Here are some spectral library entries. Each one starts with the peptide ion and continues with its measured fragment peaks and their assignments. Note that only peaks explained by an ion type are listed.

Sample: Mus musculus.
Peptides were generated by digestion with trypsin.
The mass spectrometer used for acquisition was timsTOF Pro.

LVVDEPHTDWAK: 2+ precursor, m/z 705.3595
312.225 / 22 = b3
344.148 / 16 = internal VDE
404.230 / 41 = y3
451.193 / 15 = internal PHTD
519.259 / 27 = y4
528.304 / 18 = a5
556.299 / 37 = b5
620.304 / 71 = y5
708.309 / 28 = internal PHTDWA
757.365 / 60 = y6
790.405 / 16 = b7
836.405 / 17 = y7-H2O
854.414 / 338 = y7
965.452 / 22 = y8-H2O
983.462 / 104 = y8
1006.493 / 27 = b9
1080.472 / 20 = y9-H2O
1098.488 / 283 = y9
1179.539 / 35 = y10-H2O
1197.556 / 677 = y10
1263.603 / 13 = b11
1278.616 / 21 = y11-H2O
1296.617 / 165 = y11
1409.704 / 999 = precursor
Confidence in the match: confident

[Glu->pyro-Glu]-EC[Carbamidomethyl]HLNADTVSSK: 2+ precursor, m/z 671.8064
321.178 / 17 = y3
381.133 / 11 = a3
409.130 / 42 = b3
494.220 / 16 = a4
521.293 / 21 = y5
522.211 / 34 = b4
636.257 / 42 = b5
662.814 / 21 = precursor-H2O^2
663.303 / 46 = precursor-NH3^2
707.357 / 32 = y7
803.390 / 11 = y8-H2O
821.399 / 69 = y8
822.318 / 40 = b7
923.371 / 21 = b8
934.473 / 44 = y9
1022.429 / 11 = b9
1071.539 / 49 = y10
1213.557 / 16 = y11-H2O
1342.610 / 999 = precursor
Confidence in the match: fairly confident